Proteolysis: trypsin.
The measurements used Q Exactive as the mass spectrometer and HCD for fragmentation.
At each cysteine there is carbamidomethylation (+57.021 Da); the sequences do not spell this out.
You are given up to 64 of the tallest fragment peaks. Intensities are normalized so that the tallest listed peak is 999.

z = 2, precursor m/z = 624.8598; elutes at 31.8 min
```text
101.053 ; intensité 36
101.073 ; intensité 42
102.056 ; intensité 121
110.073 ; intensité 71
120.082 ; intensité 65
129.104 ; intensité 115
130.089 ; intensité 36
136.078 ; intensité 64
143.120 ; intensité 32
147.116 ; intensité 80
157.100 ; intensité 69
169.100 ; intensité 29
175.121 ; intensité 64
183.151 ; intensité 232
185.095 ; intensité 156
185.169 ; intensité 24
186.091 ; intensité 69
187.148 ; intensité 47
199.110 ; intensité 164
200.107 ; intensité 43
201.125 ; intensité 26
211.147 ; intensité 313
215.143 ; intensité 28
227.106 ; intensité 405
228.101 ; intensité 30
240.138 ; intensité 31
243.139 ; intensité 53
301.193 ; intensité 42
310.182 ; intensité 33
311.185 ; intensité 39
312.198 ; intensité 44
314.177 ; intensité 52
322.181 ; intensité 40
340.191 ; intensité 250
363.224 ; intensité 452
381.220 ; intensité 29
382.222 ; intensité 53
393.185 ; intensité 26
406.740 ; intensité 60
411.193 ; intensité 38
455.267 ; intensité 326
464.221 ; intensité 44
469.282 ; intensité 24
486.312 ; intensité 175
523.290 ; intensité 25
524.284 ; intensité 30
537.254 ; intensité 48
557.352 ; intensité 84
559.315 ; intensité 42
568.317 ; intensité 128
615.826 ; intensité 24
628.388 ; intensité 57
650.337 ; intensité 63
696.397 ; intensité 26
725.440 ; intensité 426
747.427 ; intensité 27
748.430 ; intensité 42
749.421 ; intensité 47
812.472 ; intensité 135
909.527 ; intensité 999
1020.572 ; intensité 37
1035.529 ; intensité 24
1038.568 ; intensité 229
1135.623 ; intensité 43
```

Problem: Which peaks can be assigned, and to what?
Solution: y1 = 175.121 | y4 = 486.312 | y5 = 557.352 | y6 = 628.388 | y7 = 725.440 | y7++ = 363.224 | y8 = 812.472 | y8++ = 406.740 | y9 = 909.527 | y9++ = 455.267 | y10 = 1038.568 | y11 = 1135.623 | y11++ = 568.317 | b2 = 211.147 | b3 = 340.191 | y4-NH3 = 469.282 | y11-H2O++ = 559.315 | b3-H2O = 322.181 | a2 = 183.151 | a3 = 312.198 | int. PS-CO = 157.100 | int. PA = 169.100 | int. PS = 185.095 | int. TL-CO = 187.148 | int. PT = 199.110 | int. TL = 215.143 | int. PE = 227.106 | int. PAA = 240.138 | int. PEPS = 411.193 | E immonium = 102.056

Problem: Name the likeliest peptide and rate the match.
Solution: {"LPEPSPAAPTLR": "confident"}

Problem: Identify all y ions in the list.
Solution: y1, y4, y5, y6, y7, y8, y9, y10 and y11.

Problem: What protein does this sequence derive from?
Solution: Plectin (PLEC, Q15149), residues 1190 to 1201.

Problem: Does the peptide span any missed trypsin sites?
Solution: The peptide contains none.

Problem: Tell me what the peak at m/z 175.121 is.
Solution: At m/z 175.121: y1, corresponding to the last residue (R), charge 1+.